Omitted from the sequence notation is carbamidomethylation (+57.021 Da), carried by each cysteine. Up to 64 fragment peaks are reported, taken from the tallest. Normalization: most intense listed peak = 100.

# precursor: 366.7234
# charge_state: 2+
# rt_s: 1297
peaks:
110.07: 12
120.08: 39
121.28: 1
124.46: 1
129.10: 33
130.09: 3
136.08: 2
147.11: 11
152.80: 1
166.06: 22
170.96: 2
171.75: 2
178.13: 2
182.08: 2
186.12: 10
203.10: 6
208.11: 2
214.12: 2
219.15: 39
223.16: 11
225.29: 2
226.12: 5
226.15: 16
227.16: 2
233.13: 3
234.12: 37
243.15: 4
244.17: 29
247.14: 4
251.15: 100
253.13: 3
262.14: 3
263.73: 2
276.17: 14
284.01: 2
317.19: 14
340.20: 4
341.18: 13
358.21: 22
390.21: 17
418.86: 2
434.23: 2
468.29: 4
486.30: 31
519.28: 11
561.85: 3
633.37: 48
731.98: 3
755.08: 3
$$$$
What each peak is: y5 633.37; a2 219.15; imm(F) 120.08; y1-H2O 129.10; y4 486.30; y2 244.17; y3 358.21; int(FKN) 390.21; y2-H2O 226.15; y5(2+) 317.19; int(FK) 276.17; y3-NH3 341.18; y1 147.11; int(KN) 243.15; b2 247.14; y4-H2O 468.29; y3-H2O 340.20; y1-NH3 130.09
Assignment: VFKNPK (prob. 99%)
Elemental formula: C35H57N9O8
Calculated mass: 731.4330 Da
Mass error: -1.0 ppm
Explained intensity: 57%
Observed mass: 731.432 Da
Stretches of unproven order: none

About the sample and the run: Source organism: Homo sapiens. The protease used was trypsin. Fragment ions were generated by HCD.